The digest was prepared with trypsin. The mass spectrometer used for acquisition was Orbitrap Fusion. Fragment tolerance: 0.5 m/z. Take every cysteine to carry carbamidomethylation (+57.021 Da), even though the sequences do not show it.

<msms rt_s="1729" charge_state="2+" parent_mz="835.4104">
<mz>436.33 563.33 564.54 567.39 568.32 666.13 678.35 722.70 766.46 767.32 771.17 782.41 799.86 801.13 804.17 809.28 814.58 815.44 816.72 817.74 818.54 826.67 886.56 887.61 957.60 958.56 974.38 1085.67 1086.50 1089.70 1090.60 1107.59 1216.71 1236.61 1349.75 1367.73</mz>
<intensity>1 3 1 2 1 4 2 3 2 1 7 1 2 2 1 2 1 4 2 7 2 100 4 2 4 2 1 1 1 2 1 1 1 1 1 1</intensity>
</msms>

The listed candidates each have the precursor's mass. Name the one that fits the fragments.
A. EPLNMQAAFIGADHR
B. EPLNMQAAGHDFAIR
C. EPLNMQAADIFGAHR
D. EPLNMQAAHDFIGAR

Choice D, EPLNMQAAHDFIGAR. Matched ions (b and y): 8 for A, 8 for B, 8 for C and 12 for D.

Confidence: 0.99
Identified fragments: y5 563.33; b5-H2O 567.39; y12^2 666.13; y6 678.35; y13^2 722.70; b7-H2O 766.46; y14^2 771.17; y7 815.44; parent-H2O^2 826.67; y8 886.56; y8 13C 887.61; y9 957.60; y9 13C 958.56; b10-H2O 1089.70; b10 1107.59; b12-H2O 1349.75; b12 1367.73